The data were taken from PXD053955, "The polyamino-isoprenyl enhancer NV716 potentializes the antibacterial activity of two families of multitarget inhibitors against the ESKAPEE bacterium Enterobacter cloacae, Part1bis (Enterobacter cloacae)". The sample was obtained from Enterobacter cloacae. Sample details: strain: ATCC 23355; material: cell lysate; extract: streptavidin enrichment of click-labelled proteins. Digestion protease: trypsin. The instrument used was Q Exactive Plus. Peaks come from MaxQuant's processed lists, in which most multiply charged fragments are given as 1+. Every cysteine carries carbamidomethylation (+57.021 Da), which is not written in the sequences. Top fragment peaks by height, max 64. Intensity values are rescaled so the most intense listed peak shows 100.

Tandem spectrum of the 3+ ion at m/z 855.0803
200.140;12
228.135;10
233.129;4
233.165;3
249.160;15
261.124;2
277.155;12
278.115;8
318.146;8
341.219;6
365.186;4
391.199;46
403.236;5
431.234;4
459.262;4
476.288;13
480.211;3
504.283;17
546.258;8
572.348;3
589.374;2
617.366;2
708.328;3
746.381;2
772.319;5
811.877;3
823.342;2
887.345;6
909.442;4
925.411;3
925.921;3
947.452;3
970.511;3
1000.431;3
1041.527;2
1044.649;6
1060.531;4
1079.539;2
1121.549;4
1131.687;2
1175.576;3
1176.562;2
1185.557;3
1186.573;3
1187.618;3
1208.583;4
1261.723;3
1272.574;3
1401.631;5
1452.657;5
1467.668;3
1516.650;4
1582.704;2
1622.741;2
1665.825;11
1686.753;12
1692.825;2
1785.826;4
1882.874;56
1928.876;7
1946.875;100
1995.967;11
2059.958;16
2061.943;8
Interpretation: LYNIIPYGIDESGKIDYEDM[+15.9949]AK (confident)
Chemical formula: C115H175N25O39S
Mass error: -0.4 ppm
Explained intensity: 81%
Cleavages seen: 15 of 21
Stretches of unproven order: L1-Y2, G8-I9, G13-K14, Y17-E18, M20-K22
Fragment matches: y17 at 1946.875, y17-CH4SO at 1882.874, b3 at 391.199, b4 at 504.283, y18 at 2059.958, a2 at 249.160, a4 at 476.288, b2 at 277.155, y2-H2O at 200.140, y15 at 1686.753, y18-CH4SO at 1995.967, int(NI) at 228.135, int(PYG) at 318.146, int(YN) at 278.115, int(PYGID) at 546.258, y17-H2O at 1928.876, y7 at 887.345, int(NII) at 341.219, y13-CH4SO at 1452.657, y6 at 772.319, y12 at 1401.631, int(PY-CO) at 233.129, y3 at 365.186, y13 at 1516.650, y10-CH4SO at 1121.549, y11-CH4SO at 1208.583, y16-CH4SO at 1785.826, y11 at 1272.574, y4 at 480.211, y8 at 1000.431, y16++ at 925.411, y10 at 1185.557, b5 at 617.366, int(PY) at 261.124, a5 at 589.374, y7-CH4SO at 823.342